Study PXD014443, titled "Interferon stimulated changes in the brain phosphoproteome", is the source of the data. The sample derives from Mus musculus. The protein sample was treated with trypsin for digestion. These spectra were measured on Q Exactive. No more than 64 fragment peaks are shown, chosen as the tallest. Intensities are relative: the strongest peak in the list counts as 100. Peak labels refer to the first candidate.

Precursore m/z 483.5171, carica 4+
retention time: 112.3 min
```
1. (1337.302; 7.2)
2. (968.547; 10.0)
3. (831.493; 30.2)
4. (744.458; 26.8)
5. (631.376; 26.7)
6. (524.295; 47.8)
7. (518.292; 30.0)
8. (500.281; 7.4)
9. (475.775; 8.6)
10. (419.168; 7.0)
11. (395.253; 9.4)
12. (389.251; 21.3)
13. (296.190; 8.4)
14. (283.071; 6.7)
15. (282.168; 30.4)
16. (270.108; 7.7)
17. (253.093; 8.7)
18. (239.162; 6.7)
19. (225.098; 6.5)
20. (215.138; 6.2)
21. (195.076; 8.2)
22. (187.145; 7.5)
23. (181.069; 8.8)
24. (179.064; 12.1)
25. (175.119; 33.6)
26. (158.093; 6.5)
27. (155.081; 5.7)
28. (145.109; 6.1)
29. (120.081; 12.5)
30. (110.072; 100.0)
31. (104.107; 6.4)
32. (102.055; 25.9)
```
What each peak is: immonium E 102.055; immonium H 110.072; tag ion 145.109; y1-NH3 158.093; y1 175.119; int. TL-CO 187.145; int. TL 215.138; int. HS 225.098; int. DH 253.093; b1 282.168; y3 389.251; b2 395.253; y8-H2O++ 475.775; y4-H2O 500.281; y4 518.292; b3 524.295; y5 631.376; y6 744.458; y7 831.493; y8 968.547
Peptide candidates:
  [iTRAQ4plex]-HLEINPDHSIIETLR | 99%
Calculated monoisotopic mass: 1930.0394 Da | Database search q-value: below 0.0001 | Observed mass: 1930.039 Da | Order not shown by the fragments: I4-D7, T13-L14